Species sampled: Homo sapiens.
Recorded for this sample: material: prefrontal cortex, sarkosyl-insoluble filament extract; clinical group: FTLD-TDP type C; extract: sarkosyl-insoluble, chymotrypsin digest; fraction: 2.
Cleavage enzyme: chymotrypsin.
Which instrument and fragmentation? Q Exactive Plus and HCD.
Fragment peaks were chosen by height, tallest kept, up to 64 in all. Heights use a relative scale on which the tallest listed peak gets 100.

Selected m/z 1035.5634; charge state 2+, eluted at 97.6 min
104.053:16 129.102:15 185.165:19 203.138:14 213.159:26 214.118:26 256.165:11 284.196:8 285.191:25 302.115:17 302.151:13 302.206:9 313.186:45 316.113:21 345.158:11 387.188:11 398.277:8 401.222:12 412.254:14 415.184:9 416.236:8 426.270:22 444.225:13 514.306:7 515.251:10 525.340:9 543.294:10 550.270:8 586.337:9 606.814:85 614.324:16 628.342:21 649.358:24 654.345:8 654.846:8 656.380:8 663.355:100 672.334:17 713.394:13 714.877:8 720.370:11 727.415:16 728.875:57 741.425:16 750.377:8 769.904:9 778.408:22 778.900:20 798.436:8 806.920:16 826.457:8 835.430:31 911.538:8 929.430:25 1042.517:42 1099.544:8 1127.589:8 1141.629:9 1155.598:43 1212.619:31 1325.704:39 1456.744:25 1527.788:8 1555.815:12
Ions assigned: 104.053 immonium M, 185.165 internal-VI-CO, 203.138 y2, 213.159 internal-VI, 214.118 internal-VGG, 256.165 internal-GVV, 284.196 y3-H2O, 302.151 internal-GLM, 302.206 y3, 313.186 internal-VGGV, 316.113 b3, 345.158 internal-MVGG, 387.188 a4, 401.222 internal-GLMV, 415.184 b4, 606.814 b13(2+), 654.345 b14-H2O(2+), 654.846 b14-NH3(2+), 663.355 b14(2+), 728.875 b15(2+), 778.408 b16(2+), 806.920 b17(2+), 835.430 b18(2+), 929.430 b10, 1042.517 b11, 1155.598 b12, 1212.619 b13, 1325.704 b14, 1456.744 b15, 1555.815 b16
Ranked matches:
* AEDVGSNKGAIIGLMVGGVVIA - 0.99
PTMs: none
Elemental formula: C90H156N24O29S
Calculated mass: 2069.1191 Da
Error: -3.3 ppm
Intensity explained: 65%
Protein: Amyloid-beta precursor protein (APP, P05067)
Location: 692-713
Organism: Homo sapiens
Order taken from the database: A1-D3, G5-A10, I21-A22